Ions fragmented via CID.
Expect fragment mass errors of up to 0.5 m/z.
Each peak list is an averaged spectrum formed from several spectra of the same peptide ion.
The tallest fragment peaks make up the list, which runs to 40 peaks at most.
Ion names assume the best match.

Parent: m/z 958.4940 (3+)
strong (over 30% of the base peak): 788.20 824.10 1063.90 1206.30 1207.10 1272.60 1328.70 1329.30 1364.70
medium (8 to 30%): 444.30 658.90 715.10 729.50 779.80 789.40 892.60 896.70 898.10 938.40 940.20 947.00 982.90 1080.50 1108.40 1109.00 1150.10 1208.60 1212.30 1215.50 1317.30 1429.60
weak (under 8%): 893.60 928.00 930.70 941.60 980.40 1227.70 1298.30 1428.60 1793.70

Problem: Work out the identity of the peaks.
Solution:
444.30 y4
715.10 b12^2
729.50 y7
788.20 b13^2
824.10 b14^2
892.60 y8
893.60 y8 M+1
982.90 b17-H2O^2 or b17-NH3^2
1063.90 b18-H2O^2
1080.50 y10
1109.00 b19^2
1150.10 b20-H2O^2
1215.50 b21^2
1227.70 y11
1272.60 b22^2
1328.70 b23^2
1428.60 b12
1793.70 b15

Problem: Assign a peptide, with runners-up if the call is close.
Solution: [Acetyl]-ADLKQLM[Oxidation]DNEVLM[Oxidation]AFTSYATIILAK (99%)

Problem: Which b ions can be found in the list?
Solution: b12, b13, b14, b15, b19, b21, b22 and b23.

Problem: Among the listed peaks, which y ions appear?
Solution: y4, y7, y8, y10 and y11.